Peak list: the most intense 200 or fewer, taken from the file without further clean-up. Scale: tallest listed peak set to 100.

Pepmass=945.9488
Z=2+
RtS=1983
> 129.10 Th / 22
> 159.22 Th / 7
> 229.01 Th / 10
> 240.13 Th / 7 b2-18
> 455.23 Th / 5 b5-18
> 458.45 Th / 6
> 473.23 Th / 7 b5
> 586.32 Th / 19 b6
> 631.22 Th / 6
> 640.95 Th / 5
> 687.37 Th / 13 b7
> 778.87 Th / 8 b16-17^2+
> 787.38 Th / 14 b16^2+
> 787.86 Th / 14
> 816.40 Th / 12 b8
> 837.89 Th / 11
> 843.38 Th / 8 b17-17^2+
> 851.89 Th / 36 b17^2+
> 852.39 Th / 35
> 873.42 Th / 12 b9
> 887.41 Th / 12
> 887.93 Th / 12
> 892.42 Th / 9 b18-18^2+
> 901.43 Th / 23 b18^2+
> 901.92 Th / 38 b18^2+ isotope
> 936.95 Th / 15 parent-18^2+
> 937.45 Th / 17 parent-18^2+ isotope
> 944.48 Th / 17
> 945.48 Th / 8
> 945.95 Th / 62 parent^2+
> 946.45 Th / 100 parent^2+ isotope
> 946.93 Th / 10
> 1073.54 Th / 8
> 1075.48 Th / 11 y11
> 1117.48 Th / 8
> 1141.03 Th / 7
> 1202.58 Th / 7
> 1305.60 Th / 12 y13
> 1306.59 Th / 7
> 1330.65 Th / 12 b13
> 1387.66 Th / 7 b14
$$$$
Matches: {"KEGSALTEGAKEEGGEEVA": 0.99}
Chemical formula: C77H127N21O34
Cleavages seen: 10 of 18
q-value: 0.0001
Protein: Band 4.1-like protein 3 (EPB41L3, Q9Y2J2)
Protein positions: 892-910
Order not shown by the fragments: K1-A5, A10-E13, G15-E16

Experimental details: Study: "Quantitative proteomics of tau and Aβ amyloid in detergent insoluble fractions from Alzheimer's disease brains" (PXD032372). The sample material stems from Homo sapiens. Digestion of the proteins employed Lys-N. Instrument: Orbitrap Eclipse (fragmentation by HCD).